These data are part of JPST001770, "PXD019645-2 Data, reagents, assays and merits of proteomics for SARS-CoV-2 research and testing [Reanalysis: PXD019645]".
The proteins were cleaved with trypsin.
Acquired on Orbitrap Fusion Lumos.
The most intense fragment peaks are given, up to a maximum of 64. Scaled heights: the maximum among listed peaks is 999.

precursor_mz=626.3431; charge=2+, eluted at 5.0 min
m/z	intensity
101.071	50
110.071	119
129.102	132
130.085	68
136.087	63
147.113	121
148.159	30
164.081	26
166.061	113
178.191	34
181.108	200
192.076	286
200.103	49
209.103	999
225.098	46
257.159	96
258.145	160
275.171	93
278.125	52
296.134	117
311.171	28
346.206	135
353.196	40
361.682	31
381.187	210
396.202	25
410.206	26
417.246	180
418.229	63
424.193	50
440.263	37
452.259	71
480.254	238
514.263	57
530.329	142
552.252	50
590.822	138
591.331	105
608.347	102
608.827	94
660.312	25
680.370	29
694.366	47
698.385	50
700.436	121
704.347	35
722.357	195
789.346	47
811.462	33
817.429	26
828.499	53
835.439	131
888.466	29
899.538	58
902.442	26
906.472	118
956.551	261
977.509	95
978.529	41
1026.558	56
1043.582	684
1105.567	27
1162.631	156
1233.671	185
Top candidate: AHSGAQGLLAAQK (near certain)
Mods: none; Elemental formula: C53H90N18O17; Monoisotopic mass: 1250.6731 Da; Cleavages seen: 11 of 12; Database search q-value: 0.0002; Measured neutral mass: 1250.672 Da; Order taken from the database: G7-L8
Annotation: 101.071 = immonium Q | 110.071 = immonium H | 129.102 = y(1)-H2O | 130.085 = y(1)-NH3 | 147.113 = y(1) | 181.108 = a(2) | 200.103 = internal AQ | 209.103 = b(2) | 225.098 = internal HS | 257.159 = y(2)-H2O | 258.145 = y(2)-NH3 | 275.171 = y(2) | 278.125 = b(3)-H2O | 296.134 = b(3) | 346.206 = y(3) | 361.682 = b(8)++ | 396.202 = a(5) | 417.246 = y(4) | 418.229 = b(9)++ | 424.193 = b(5) | 480.254 = b(11)-H2O++ | 530.329 = y(5) | 552.252 = b(6) | 590.822 = y(12)++ | 694.366 = a(8) | 700.436 = y(7) | 704.347 = b(8)-H2O | 722.357 = b(8) | 811.462 = y(8)-NH3 | 817.429 = b(9)-H2O | 828.499 = y(8) | 835.439 = b(9) | 888.466 = b(10)-H2O | 899.538 = y(9) | 906.472 = b(10) | 956.551 = y(10) | 977.509 = b(11) | 1026.558 = y(11)-NH3 | 1043.582 = y(11) | 1105.567 = b(12) | 1162.631 = y(12)-H2O